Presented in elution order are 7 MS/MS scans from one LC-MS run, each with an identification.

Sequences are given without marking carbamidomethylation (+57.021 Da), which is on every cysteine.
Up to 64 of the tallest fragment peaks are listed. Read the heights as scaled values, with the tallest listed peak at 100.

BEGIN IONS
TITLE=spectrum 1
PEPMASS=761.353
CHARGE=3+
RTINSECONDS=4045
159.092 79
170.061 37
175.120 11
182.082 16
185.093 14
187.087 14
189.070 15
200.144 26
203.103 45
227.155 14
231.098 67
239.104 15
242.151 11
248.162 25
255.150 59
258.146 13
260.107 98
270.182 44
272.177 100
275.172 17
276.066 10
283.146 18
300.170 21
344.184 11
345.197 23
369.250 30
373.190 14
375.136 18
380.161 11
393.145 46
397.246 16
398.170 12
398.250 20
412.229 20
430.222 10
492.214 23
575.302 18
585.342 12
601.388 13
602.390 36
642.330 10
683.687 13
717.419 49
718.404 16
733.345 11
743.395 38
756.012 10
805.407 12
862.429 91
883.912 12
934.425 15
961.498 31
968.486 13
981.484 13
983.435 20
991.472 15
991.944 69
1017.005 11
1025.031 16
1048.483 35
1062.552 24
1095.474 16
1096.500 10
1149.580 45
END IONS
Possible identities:
1. WLDTNQTAEKDEFEYHQK: 90%
Calculated mass: 2281.0287 Da
Fragment annotation: y2 at 275.172; y3 at 412.229; y4 at 575.302; y8 at 1095.474; y14^2 at 883.912; y15^2 at 934.425; y16^2 at 991.944; y17^2 at 1048.483; b2 at 300.170; y2-NH3 at 258.146; y16-NH3^2 at 983.435; a2 at 272.177; W immonium at 159.092

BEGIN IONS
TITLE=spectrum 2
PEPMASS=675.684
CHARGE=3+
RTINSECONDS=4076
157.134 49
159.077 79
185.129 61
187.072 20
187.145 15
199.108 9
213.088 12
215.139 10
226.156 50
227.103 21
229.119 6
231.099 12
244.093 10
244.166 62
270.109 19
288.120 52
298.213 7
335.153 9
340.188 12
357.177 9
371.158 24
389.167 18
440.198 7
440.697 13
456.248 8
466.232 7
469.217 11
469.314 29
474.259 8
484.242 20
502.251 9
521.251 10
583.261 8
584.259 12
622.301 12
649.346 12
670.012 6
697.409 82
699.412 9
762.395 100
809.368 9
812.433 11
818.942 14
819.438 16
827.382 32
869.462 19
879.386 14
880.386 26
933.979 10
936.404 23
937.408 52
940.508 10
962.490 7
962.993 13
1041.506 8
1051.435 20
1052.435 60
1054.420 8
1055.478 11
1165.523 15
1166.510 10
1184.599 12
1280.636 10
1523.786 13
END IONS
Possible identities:
1. TGETLPEIEDKDPMPKPK: 99%
Calculated mass: 2024.0136 Da
Fragment annotation: y2 at 244.166; y4 at 469.314; y6 at 697.409; y7 at 812.433; y10 at 1184.599; y11^2 at 649.346; y13 at 1523.786; y13^2 at 762.395; y14^2 at 818.942; y15^2 at 869.462; y16^2 at 933.979; y17^2 at 962.490; b2 at 159.077; b3 at 288.120; b4 at 389.167; b5 at 502.251; b15^2 at 827.382; y2-H2O at 226.156; b3-H2O at 270.109; b4-H2O at 371.158; b5-H2O at 484.242; a5 at 474.259; precursor-NH3^3 at 670.012; internal GE at 187.072; internal TL-CO at 187.145; internal PE-CO at 199.108; internal DP at 213.088; internal TL at 215.139; internal PE at 227.103; internal ET at 231.099; internal LPE at 340.188; internal PEIED at 584.259; y14^2 M+1 at 819.438; y17^2 M+1 at 962.993

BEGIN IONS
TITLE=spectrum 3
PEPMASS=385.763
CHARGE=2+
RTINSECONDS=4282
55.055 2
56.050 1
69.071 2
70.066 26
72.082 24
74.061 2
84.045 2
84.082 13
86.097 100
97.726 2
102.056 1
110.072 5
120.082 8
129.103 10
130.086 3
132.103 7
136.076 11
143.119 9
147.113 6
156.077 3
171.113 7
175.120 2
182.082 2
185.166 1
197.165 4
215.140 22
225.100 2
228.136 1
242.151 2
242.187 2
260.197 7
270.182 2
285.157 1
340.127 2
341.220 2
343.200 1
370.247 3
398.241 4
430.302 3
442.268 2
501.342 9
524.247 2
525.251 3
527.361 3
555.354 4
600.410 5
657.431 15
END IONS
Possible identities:
1. LGVAGIIK: 99%
Calculated mass: 769.5062 Da
Fragment annotation: y1 at 147.113; y2 at 260.197; y4 at 430.302; y5 at 501.342; y6 at 600.410; y7 at 657.431; b2 at 171.113; b3 at 270.182; b4 at 341.220; b5 at 398.241; y1-H2O at 129.103; y1-NH3 at 130.086; a2 at 143.119; a3 at 242.187; a5 at 370.247; internal GVA at 228.136; internal AGI at 242.151; internal GVAG at 285.157; V immonium at 72.082; K-NH3 immonium at 84.082; L/I immonium at 86.097

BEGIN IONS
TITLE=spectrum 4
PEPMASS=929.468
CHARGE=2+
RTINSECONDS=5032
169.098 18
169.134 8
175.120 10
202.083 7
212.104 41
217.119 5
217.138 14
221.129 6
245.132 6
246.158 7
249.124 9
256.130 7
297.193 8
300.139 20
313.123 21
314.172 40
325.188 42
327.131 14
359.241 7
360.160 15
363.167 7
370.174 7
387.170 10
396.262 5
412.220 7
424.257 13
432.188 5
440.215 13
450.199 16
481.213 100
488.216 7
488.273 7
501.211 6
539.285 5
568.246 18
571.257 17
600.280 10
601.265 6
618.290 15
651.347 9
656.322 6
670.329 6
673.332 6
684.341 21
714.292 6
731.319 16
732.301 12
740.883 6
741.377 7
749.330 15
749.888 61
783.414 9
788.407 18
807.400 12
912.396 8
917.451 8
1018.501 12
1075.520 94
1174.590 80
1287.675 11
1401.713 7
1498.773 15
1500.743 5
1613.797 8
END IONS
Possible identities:
1. IMDPNIVGTEHYEIAR: 99%
Calculated mass: 1856.9091 Da
Fragment annotation: y1 at 175.120; y2 at 246.158; y3 at 359.241; y5 at 651.347; y6 at 788.407; y7 at 917.451; y8 at 1018.501; y9 at 1075.520; y10 at 1174.590; y11 at 1287.675; y12 at 1401.713; y13 at 1498.773; y13^2 at 749.888; y14 at 1613.797; y14^2 at 807.400; b2 at 245.132; b3 at 360.160; b5 at 571.257; b6 at 684.341; b7 at 783.414; y13-H2O^2 at 740.883; y13-NH3^2 at 741.377; a2 at 217.138; internal PN at 212.104; internal EIA at 314.172; internal PNI at 325.188; internal DPN at 327.131; internal PNIV at 424.257; internal DPNI at 440.215

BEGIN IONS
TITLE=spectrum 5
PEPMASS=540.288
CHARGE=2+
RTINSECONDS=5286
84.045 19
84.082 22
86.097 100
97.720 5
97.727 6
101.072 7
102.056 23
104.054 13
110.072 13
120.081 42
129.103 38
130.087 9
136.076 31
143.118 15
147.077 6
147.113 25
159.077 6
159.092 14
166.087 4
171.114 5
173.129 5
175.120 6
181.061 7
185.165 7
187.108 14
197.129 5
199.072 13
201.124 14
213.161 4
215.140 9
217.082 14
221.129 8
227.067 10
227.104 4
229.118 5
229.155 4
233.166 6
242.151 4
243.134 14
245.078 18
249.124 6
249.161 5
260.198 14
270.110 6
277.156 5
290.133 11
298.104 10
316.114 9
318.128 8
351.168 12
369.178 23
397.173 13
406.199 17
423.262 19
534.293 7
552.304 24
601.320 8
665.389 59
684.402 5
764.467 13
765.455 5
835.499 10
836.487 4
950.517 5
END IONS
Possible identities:
1. EDAVIEYLK: 99%
Calculated mass: 1078.5546 Da
Fragment annotation: y1 at 147.113; y2 at 260.198; y3 at 423.262; y4 at 552.304; y5 at 665.389; y7 at 835.499; y8 at 950.517; b2 at 245.078; b3 at 316.114; y1-H2O at 129.103; y1-NH3 at 130.087; y4-H2O at 534.293; b2-H2O at 227.067; b3-H2O at 298.104; b4-H2O at 397.173; a1 at 102.056; a2 at 217.082; internal AV-CO at 143.118; internal AV at 171.114; internal VI-CO at 185.165; internal VI at 213.161; internal IE-CO at 215.140; internal IE at 243.134; internal YL-CO at 249.161; internal YL at 277.156; internal IEY at 406.199; E-H2O immonium at 84.045; K-NH3 immonium at 84.082; L/I immonium at 86.097; Y immonium at 136.076

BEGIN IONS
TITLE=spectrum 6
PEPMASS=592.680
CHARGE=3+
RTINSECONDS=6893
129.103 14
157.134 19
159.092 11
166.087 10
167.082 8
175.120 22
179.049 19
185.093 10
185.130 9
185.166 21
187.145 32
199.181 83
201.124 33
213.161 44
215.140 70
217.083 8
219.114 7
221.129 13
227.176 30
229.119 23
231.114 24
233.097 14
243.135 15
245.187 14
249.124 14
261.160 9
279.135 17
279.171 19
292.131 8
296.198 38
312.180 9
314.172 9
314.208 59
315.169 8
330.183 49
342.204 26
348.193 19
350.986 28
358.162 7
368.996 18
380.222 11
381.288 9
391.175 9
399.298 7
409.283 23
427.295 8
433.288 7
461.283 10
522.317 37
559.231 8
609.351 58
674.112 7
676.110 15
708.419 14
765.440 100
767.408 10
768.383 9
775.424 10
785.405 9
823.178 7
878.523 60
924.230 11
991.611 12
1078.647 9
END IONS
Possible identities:
1. ILDLENSLLGVSPIHR: 90%
Calculated mass: 1774.9941 Da
Fragment annotation: y1 at 175.120; y2 at 312.180; y4 at 522.317; y5 at 609.351; y6 at 708.419; y7 at 765.440; y8 at 878.523; y9 at 991.611; y10 at 1078.647; y14^2 at 775.424; b2 at 227.176; b3 at 342.204; b7 at 785.405; b7-NH3 at 768.383; a2 at 199.181; a3 at 314.208; internal SP-H2O at 167.082; internal SP at 185.093; internal SL at 201.124; internal LE-CO at 215.140; internal LD at 229.119; internal LE at 243.135; internal NSL at 315.169; internal DLE at 358.162

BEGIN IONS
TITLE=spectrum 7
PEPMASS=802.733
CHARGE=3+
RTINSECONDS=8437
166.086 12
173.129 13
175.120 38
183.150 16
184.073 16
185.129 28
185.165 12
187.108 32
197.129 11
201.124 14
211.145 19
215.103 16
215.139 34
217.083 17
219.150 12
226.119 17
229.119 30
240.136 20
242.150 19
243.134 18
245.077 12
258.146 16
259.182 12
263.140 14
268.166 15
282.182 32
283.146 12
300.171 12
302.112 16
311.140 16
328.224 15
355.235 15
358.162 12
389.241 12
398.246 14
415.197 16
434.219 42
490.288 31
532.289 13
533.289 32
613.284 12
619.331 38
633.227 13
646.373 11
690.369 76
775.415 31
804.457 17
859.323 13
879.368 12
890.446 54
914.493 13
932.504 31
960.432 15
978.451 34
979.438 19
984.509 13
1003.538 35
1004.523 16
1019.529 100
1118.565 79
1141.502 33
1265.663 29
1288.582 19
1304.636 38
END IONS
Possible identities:
1. EKYDVDEVYFVSEIAETLEK: 99%
Calculated mass: 2405.1526 Da
Fragment annotation: y3 at 389.241; y4 at 490.288; y5 at 619.331; y6 at 690.369; y8 at 932.504; y9 at 1019.529; y11 at 1265.663; b2 at 258.146; b7 at 879.368; b8 at 978.451; b9 at 1141.502; b10 at 1288.582; y8-H2O at 914.493; b2-H2O at 240.136; b8-H2O at 960.432

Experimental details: The material is from Nematostella vectensis. Three female polyps per tube frozen in liquid nitrogen, lysed in 8 M urea/400 mM ammonium bicarbonate, centrifuged, BCA assay; 10 µg protein analysed by LC-MS/MS on Q Exactive Plus, label-free quantification, technical triplicates. Sample details: material: whole polyps (3 females pooled); strain: North Carolina population; treatment: control (20 °C, normal conditions). Enzyme: trypsin. The spectra were recorded with HCD fragmentation.